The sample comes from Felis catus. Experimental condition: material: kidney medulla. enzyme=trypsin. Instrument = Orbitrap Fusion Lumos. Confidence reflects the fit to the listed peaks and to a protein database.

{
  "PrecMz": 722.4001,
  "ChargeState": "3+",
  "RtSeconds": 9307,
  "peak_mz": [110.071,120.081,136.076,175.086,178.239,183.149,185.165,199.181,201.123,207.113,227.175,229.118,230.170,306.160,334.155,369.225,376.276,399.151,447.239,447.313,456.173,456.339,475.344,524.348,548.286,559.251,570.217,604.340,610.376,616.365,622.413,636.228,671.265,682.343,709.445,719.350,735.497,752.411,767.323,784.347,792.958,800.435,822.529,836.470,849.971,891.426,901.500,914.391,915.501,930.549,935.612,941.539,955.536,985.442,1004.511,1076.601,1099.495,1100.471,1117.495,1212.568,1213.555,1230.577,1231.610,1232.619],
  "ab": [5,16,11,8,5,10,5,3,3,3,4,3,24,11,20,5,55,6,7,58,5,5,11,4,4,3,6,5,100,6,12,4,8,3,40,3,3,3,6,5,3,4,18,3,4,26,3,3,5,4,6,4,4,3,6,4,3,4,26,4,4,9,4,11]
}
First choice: FWITNGPDADILLVYAK(+229.16) - almost certain, 99%
Formula: C101[13C]4H158N21[15N]O27 | Mass error: +0.6 ppm | Explained intensity: 67% | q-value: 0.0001 | From protein: Isovaleryl-CoA dehydrogenase, mitochondrial (IVD, A0ABI7Y7Z3) | Protein positions: 200-216 | Observed mass: 2164.178 Da
Labelled peaks: y3 = 610.376; y2 = 447.313; y1 = 376.276; y4 = 709.445; b10 = 1117.495; intact tag = 230.170; b2 = 334.155; y5 = 822.529; immonium F = 120.081; immonium Y = 136.076; a2 = 306.160; b11 = 1230.577; b3 = 447.239; internal-PDAD = 399.151; y6 = 935.612; b10-NH3 = 1100.471; b11-NH3 = 1213.555; internal-IL = 227.175; b11-H2O = 1212.568; b4 = 548.286; b6 = 719.350; internal-DI-CO = 201.123; internal-IL-CO = 199.181; internal-DI = 229.118; b9-NH3 = 985.442